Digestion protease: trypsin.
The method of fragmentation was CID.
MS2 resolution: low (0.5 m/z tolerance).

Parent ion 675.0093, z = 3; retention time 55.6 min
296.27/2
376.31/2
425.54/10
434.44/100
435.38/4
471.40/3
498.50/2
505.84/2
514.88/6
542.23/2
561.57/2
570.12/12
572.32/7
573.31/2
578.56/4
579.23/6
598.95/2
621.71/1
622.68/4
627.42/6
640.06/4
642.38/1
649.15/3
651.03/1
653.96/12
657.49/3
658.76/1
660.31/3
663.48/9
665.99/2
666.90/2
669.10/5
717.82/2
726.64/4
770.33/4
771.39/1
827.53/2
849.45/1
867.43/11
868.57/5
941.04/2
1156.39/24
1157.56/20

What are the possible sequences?
[TMT6plex]-YC[Carbamidomethyl]NC[Carbamidomethyl]NSQPPTPVK[TMT6plex]
How sure: 0.99

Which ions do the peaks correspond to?
434.44	y6^2
1156.39	b7
1157.56	b7 13C
570.12	b7-18^2 or b7-17^2
867.43	y6
425.54	y6-18^2 or y6-17^2
572.32	y3
627.42	b8^2
514.88	b6^2
868.57	y6 13C
669.10	precursor-18^3
578.56	b7^2
770.33	y5
649.15	b3-18
573.31	y3 13C
376.31	y1
771.39	y5 13C

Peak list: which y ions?
y1, y3, y5 and y6.